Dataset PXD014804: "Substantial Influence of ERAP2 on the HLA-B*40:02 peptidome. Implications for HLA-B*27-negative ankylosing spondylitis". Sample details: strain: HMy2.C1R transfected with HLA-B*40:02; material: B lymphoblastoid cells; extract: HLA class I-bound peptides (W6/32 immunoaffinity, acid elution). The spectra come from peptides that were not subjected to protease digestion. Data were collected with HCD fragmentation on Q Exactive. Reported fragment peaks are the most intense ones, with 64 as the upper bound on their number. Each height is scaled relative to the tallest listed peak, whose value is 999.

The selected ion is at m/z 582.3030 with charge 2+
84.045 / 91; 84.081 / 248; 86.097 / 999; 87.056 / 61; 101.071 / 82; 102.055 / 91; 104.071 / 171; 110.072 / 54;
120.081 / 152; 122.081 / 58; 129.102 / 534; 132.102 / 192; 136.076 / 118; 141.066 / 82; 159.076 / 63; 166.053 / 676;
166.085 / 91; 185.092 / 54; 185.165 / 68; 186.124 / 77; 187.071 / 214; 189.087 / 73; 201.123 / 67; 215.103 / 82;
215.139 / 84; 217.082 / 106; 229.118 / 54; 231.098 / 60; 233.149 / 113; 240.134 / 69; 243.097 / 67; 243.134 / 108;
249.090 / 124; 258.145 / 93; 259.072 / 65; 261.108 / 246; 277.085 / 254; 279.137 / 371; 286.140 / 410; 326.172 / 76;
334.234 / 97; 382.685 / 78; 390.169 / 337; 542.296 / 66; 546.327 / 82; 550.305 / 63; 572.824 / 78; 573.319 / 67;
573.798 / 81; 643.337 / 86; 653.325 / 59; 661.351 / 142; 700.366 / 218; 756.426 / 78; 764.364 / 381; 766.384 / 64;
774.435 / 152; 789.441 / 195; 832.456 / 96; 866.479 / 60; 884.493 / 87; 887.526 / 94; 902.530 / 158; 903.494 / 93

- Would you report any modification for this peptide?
  Modified: yes (oxidation on M1).

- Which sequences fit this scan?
  M(ox)ELLDGKQTL (99%)

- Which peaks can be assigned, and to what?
  132.102: y1; 233.149: y2; 546.327: y5; 661.351: y6; 774.435: y7; 887.526: y8; 277.085: b2; 390.169: b3; 215.139: y2-18; 643.337: y6-18; 756.426: y7-18; 259.072: b2-18; 326.172: b3-64; 249.090: a2; 550.305: parent-64^2; 286.140: internal LDG; 84.045: imm E-18; 84.081: imm K-17; 86.097: imm L/I; 101.071: imm Q; 102.055: imm E

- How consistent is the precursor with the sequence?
  Error +0.9 ppm vs. calculated m/z 582.3025.

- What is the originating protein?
  Condensin complex subunit 1 (NCAPD2, Q15021), residues 1002 to 1011.

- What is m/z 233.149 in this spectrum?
  Peak m/z 233.149 -> y2: the last 2 residues (TL), charge 1+.

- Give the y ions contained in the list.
  y1, y2, y5, y6, y7 and y8.